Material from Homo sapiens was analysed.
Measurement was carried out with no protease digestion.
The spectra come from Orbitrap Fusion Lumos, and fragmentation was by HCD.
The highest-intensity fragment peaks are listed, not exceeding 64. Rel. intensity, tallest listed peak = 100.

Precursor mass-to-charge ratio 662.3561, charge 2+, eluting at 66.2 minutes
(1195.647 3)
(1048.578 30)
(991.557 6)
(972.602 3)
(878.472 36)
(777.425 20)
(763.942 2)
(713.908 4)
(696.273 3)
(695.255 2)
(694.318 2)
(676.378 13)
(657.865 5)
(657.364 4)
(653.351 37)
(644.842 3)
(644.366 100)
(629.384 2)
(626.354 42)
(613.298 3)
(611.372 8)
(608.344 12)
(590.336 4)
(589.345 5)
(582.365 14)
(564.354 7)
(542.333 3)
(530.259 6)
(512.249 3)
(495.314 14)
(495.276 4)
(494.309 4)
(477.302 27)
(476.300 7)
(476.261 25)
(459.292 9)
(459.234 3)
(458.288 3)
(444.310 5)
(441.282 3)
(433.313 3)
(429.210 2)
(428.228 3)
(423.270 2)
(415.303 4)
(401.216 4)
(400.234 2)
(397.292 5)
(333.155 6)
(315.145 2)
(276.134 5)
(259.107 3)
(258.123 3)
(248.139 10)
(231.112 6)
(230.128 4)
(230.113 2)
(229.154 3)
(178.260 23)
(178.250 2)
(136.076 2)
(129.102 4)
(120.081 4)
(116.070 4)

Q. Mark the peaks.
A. 120.081 [immonium F]; 248.139 [a2]; 258.123 [b2-H2O]; 259.107 [b2-NH3]; 276.134 [b2]; 315.145 [b3-H2O]; 333.155 [b3]; 428.228 [b4-H2O]; 429.210 [b4-NH3]; 459.234 [y4-NH3]; 476.261 [y4]; 530.259 [b5-NH3]; 589.345 [y5]; 653.351 [prec-H2O 2+]; 676.378 [y6]; 777.425 [y7]; 878.472 [y8]; 991.557 [y9]; 1048.578 [y10]; 1195.647 [y11]

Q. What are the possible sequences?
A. QFGLTTSIPFRG 99%

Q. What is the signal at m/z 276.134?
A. The signal at m/z 276.134 is annotated b2: the first 2 residues (QF), charge 1+.

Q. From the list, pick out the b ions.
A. b2 and b3.

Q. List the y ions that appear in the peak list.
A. y4, y5, y6, y7, y8, y9, y10 and y11.

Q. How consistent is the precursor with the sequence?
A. The expected m/z is 662.3564, making the error -0.5 ppm.